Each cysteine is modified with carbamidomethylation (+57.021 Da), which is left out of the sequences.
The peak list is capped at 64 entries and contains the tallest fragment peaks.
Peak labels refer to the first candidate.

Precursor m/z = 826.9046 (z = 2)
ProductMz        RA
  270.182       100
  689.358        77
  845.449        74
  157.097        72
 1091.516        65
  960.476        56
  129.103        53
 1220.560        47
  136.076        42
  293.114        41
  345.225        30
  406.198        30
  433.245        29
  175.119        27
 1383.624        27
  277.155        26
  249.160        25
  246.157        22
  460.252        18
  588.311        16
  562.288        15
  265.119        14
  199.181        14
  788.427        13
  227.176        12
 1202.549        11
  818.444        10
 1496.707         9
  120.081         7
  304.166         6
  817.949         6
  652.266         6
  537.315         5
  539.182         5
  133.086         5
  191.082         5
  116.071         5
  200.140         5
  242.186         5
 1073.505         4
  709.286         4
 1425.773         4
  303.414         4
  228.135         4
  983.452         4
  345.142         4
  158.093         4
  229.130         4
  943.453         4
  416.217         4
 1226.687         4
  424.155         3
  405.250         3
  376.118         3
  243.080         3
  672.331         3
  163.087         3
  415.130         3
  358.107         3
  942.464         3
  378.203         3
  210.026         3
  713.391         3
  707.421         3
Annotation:
129.103 → a1
136.076 → Imm-Y
157.097 → b1
158.093 → y1-17
175.119 → y1
229.130 → y2-17
242.186 → a2
246.157 → y2
249.160 → internal LY-28
265.119 → internal YE-28
270.182 → b2
277.155 → internal LY
293.114 → internal YE
345.142 → internal TQD
345.225 → y3
358.107 → internal EMD-18
376.118 → internal EMD
405.250 → a3
406.198 → internal LYE
424.155 → internal YEM
433.245 → b3
460.252 → y4
539.182 → internal YEMD
562.288 → b4
588.311 → y5
672.331 → y6-17
689.358 → y6
788.427 → y7
845.449 → y8
942.464 → y9-18
943.453 → y9-17
960.476 → y9
1073.505 → y10-18
1091.516 → y10
1202.549 → y11-18
1220.560 → y11
1383.624 → y12
1496.707 → y13
ID: [+43.0058]-ILYEMDGVTQDVAR
Estimated probability: 90%
Formula: C70H113N19O25S; Calculated monoisotopic mass: 1651.7876 Da; Precursor error: +4.3 ppm; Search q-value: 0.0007; From protein: Large ribosomal subunit protein uL16 (rplP, A0A0S4KQR9); Location: 102-115; Species: Candidatus Nitrospira; Observed mass: 1651.795 Da

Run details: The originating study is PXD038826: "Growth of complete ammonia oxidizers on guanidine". The sample material stems from Candidatus Nitrospira inopinata. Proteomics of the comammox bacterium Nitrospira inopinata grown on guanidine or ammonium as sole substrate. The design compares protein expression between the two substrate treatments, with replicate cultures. Proteins were proteolysed with trypsin. Note that the data were acquired on Q Exactive HF with HCD fragmentation.